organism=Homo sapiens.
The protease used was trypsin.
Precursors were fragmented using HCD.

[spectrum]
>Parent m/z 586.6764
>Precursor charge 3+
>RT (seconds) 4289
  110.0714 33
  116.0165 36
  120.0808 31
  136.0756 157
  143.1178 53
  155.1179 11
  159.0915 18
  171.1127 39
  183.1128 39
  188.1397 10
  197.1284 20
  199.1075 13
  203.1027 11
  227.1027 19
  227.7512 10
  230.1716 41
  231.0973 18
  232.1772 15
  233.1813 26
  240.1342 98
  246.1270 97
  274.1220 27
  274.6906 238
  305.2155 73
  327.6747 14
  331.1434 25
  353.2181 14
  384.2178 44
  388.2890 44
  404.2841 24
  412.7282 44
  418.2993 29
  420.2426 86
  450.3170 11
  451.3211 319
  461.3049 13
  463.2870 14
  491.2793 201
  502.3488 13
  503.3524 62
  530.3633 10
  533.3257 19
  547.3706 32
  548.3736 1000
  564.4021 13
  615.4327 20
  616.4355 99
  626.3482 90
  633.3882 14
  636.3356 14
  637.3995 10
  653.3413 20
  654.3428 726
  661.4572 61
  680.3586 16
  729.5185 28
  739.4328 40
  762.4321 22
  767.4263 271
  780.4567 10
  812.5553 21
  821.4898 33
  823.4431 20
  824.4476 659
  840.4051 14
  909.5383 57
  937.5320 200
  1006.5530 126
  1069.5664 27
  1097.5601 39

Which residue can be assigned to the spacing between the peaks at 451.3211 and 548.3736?
Peak-to-peak difference 97.0525; matches proline (P), residue mass 97.0528.

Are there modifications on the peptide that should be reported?
Yes. To report: a TMTpro tag on the N-terminus, carbamidomethylation on C7 and a TMTpro tag on K10.

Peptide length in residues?
10 amino acid residues.

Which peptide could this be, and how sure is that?
[TMTpro]-DAYIGLC[Carbamidomethyl]LPK[TMTpro], probability 0.99

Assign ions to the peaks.
y2 548.3736; b3 654.3428; b5 824.4476; y1 451.3211; b4 767.4263; y2^2+ 274.6906; b2 491.2793; b6 937.5320; immonium Y 136.0756; internal-LC[Carbamidomethyl]-CO 246.1270; a3 626.3482; b1 420.2426; whole tag 305.2155; y3 661.4572; a6 909.5383; internal-IG-CO 143.1178; a4 739.4328; b7 1097.5601; internal-IG 171.1127; y4 821.4898; internal-LC[Carbamidomethyl] 274.1220; a7 1069.5664; internal-GLC[Carbamidomethyl] 331.1434; a2 463.2870; b3-H2O 636.3356; y2-H2O 530.3633